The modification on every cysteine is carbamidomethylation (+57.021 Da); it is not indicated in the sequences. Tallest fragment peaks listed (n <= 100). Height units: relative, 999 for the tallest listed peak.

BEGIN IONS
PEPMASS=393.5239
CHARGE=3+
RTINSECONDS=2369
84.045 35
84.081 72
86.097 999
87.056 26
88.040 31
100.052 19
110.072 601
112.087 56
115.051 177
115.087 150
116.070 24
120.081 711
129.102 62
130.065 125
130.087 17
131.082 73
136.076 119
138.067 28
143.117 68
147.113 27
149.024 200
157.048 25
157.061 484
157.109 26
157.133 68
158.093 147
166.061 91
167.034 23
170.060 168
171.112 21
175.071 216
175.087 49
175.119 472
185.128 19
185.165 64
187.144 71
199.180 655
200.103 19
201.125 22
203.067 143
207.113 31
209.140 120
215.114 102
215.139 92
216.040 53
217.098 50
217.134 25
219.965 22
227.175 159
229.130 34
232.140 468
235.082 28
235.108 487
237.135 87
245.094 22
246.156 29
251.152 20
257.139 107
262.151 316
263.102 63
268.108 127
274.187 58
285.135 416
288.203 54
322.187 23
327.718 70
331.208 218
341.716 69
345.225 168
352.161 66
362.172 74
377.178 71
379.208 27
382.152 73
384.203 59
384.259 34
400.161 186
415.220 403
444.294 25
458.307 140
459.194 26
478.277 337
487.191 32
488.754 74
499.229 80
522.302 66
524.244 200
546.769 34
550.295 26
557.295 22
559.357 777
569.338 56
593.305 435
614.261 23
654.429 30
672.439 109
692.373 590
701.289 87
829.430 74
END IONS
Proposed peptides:
1) SDFHVDFVGR [99%]
Mods: none
Chemical formula: C53H75N15O16
Calculated monoisotopic mass: 1177.5516 Da
Mass error: -1.5 ppm
Explained intensity: 40%
Backbone bonds with an ion: 8 of 9
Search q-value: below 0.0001
From protein: Protein-export membrane protein SecF (secF, Q0RNU2)
Ions assigned: {"120.081": "imm(F)", "110.072": "imm(H)", "692.373": "y6+", "175.119": "y1+", "232.140": "y2+", "593.305": "y5+", "415.220": "y7++", "478.277": "y4+", "331.208": "y3+", "175.071": "a2+", "400.161": "int. DFH", "158.093": "y1-NH3+", "203.067": "b2+", "215.114": "y2-NH3+", "701.289": "b6+", "499.229": "int. DFHV", "362.172": "int. VDF", "488.754": "y8++", "829.430": "y7+", "352.161": "int. HVD", "384.203": "int. FHV", "112.087": "imm(R-NH3)", "487.191": "b4+", "88.040": "imm(D)", "157.109": "y1-H2O+"}

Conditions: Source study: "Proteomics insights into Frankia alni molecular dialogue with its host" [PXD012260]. Source species: Frankia alni ACN14a. Conditions of this sample: strain: ACN14a. Peptides were generated by digestion with trypsin. Note that the instrument was Q Exactive.